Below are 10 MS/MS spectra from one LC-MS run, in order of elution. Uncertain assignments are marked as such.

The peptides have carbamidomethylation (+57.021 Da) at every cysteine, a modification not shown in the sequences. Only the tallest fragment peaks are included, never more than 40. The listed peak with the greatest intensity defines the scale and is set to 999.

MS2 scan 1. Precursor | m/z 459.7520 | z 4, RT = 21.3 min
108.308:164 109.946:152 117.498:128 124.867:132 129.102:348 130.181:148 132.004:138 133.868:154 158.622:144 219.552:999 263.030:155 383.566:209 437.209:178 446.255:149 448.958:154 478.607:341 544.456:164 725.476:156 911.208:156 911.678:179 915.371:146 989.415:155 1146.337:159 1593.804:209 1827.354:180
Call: none found

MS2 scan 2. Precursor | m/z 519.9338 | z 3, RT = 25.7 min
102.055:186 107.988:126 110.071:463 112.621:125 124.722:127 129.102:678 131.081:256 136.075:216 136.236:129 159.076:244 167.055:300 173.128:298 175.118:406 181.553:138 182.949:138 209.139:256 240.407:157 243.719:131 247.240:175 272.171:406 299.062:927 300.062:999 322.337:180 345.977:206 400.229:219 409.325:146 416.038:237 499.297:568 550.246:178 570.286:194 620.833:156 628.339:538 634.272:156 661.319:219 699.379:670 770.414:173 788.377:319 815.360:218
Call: GTDSKVEAAAEVQPR (secure, 99%)
Theoretical neutral mass: 1556.7794 Da
Matched intensity: 37%
Bond coverage: 8 of 14
Order taken from the database: G1-T2, D3-A8
Peak assignments:
y1 175.12
y2 272.17
y3 400.23
y4 499.30
y5 628.34
y6 699.38
y7 770.41
b2 159.08
b8 788.38
b6-18 570.29
a2 131.08
imm(E) 102.06

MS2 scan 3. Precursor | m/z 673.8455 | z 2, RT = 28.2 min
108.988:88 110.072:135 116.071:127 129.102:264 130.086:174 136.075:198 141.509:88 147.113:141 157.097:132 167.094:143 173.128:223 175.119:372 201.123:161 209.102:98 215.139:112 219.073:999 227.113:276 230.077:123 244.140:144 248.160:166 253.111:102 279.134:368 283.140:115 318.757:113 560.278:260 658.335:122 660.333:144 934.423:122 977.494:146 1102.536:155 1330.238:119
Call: no confident match

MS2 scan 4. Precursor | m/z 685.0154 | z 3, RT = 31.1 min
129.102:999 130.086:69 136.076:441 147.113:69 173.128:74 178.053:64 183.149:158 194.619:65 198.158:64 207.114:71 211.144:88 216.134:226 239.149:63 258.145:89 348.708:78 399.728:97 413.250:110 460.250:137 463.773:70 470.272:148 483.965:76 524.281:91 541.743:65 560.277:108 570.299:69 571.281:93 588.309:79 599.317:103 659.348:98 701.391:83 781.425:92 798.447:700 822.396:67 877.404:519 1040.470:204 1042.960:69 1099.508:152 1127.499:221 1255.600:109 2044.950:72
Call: VRVDEYDYSKPIQGQQK (secure, 99%)
Theoretical neutral mass: 2052.0276 Da
Matched intensity: 82%
Bond coverage: 10 of 16
Order taken from the database: V1-D4, Y6-D7, G14-Q16
Peak assignments:
y1 147.11
y4 460.25
y5 588.31
y6 701.39
y7 798.45
y7(2+) 399.73
y8(2+) 463.77
b4 470.27
b5 599.32
b7 877.40
b8 1040.47
b9 1127.50
b10 1255.60
y1-18 129.10
y1-17 130.09
y2-17 258.15
y5-17 571.28
y7-17 781.43
b2-17 239.15
a9 1099.51
internal-PI-28 183.15
internal-PI 211.14
internal-SK 216.13
internal-PIQGQ 524.28
imm(Y) 136.08

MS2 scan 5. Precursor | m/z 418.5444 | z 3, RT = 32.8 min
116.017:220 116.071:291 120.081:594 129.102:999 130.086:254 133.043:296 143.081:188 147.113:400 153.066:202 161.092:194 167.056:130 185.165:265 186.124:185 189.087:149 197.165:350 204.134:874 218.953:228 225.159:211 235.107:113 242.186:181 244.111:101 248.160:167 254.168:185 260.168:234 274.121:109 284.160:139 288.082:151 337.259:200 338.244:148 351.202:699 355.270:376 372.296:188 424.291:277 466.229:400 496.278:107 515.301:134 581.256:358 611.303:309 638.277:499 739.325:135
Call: KLLCTGDDFGK (secure, 99%)
Theoretical neutral mass: 1252.6122 Da
Matched intensity: 64%
Bond coverage: 9 of 10
Order taken from the database: K1-L2
Peak assignments:
y1 147.11
y2 204.13
y3 351.20
y4 466.23
y5 581.26
y6 638.28
y7 739.33
b2 242.19
b3 355.27
b4 515.30
y1-18 129.10
y1-17 130.09
y2-18 186.12
b2-17 225.16
b3-18 337.26
b3-17 338.24
internal-LC 274.12
internal-GDD 288.08
imm(F) 120.08
imm(C(cam)) 133.04

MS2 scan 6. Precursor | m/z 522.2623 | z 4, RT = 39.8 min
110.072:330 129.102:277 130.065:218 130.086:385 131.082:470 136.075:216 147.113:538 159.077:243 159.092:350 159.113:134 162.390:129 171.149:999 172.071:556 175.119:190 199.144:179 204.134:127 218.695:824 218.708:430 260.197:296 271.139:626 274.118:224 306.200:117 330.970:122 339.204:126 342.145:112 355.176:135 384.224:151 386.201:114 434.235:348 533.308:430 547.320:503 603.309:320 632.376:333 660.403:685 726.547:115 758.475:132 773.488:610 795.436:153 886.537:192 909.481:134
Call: no confident match

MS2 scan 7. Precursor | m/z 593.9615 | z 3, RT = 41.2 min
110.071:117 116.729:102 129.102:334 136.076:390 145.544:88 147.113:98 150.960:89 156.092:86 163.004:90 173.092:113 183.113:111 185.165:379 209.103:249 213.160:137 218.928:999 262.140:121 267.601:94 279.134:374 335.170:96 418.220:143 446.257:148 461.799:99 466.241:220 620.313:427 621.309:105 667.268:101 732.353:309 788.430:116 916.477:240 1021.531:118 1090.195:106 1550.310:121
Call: AHSGLPGPM(+15.99)ALGNDLADK (probable, 90%)
Theoretical neutral mass: 1778.8621 Da
Matched intensity: 36%
Bond coverage: 8 of 17
Order taken from the database: A1-H2, S3-L5, P6-G7, P8-M9, A10-L11, G12-D14, L15-A16
Peak assignments:
y1 147.11
y2 262.14
y4 446.26
y7 732.35
y9 916.48
b2 209.10
b5 466.24
b7 620.31
y1-18 129.10
imm(H) 110.07

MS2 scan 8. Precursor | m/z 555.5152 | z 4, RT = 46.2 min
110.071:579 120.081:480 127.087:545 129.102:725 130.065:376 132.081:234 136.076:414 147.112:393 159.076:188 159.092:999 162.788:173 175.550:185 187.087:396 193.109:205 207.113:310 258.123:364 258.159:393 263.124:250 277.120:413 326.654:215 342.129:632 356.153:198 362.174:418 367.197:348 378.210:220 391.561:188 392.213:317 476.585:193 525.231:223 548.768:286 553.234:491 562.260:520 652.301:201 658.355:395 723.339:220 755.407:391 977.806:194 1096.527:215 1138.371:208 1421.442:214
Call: HMFHVAWVDPEDPYKGYK (probable, 90%)
Theoretical neutral mass: 2218.0306 Da
Matched intensity: 64%
Bond coverage: 8 of 17
Order taken from the database: H1-H4, W7-D9, P10-D12, Y14-K15, G16-Y17
Peak assignments:
y1 147.11
y3 367.20
y5 658.36
y6 755.41
y6(2+) 378.21
y9 1096.53
y9(2+) 548.77
b4 553.23
b4(2+) 277.12
b5 652.30
b5(2+) 326.65
b6 723.34
b6(2+) 362.17
b9(2+) 562.26
y1-18 129.10
internal-AW 258.12
internal-DPE 342.13
imm(H) 110.07
imm(F) 120.08
imm(Y) 136.08
imm(W) 159.09

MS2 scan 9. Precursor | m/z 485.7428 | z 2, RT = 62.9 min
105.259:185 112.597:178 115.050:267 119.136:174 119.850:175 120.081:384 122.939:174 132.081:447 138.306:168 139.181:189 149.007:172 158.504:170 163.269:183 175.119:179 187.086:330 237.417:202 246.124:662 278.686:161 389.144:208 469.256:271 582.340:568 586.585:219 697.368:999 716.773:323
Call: SWDIFFR (favoured, 70%)
Peak assignments:
y1 175.12
y3 469.26
y4 582.34
y5 697.37
b3 389.14
a2 246.12
imm(F) 120.08

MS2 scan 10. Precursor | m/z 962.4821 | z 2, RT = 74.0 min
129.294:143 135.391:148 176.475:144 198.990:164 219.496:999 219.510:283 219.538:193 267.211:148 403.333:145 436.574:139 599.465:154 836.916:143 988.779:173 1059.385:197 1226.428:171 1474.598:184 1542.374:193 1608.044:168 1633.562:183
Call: no confident match

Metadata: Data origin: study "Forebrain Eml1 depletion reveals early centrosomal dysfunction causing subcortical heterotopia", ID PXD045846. Material from Mus musculus was analysed. Sample details: strain: Neuro2A; material: cells; genotype: BioID-EML1 T243A mutant; treatment: biotin; dose: 0.05 mM; extract: streptavidin pull-down of biotinylated proteins. Protein digestion was performed with trypsin. Mass spectrometer Q Exactive, fragmentation HCD.